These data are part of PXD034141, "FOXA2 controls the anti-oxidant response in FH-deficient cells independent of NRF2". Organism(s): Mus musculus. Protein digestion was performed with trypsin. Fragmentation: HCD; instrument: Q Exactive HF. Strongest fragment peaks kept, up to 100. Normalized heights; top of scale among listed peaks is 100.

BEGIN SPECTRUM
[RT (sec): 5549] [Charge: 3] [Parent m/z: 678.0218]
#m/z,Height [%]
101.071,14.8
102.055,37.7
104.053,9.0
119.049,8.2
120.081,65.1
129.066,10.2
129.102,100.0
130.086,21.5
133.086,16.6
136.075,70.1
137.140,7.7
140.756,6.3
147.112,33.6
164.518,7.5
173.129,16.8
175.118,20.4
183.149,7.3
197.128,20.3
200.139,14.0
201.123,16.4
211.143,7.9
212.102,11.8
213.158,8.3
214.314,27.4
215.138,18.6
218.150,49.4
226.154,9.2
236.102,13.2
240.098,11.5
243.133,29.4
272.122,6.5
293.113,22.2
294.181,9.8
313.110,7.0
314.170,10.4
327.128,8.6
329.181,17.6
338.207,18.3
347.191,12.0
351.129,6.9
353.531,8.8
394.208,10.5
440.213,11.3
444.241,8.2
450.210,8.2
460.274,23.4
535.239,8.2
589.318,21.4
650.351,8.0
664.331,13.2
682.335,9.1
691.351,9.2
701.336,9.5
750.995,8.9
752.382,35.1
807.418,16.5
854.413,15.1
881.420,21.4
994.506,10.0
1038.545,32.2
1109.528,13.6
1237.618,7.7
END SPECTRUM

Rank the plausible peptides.
(pyro)-QLLEQSLKDLEYELEAK 99%

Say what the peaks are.
- immonium Q, 101.07
- immonium E, 102.06
- y1-H2O, 129.10
- y1-NH3, 130.09
- immonium Y, 136.08
- y1, 147.11
- a2, 197.13
- y2-H2O, 200.14
- y2-NH3, 201.12
- y2, 218.15
- internal LEA, 314.17
- y3-H2O, 329.18
- b3, 338.21
- y3, 347.19
- internal SLKD, 444.24
- y4, 460.27
- internal LEYE, 535.24
- y5, 589.32
- b6-H2O, 664.33
- b6, 682.34
- y6, 752.38
- y7, 881.42
- y8, 994.51
- b9, 1038.55
- y9, 1109.53
- y10, 1237.62

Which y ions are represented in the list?
y1, y2, y3, y4, y5, y6, y7, y8, y9 and y10.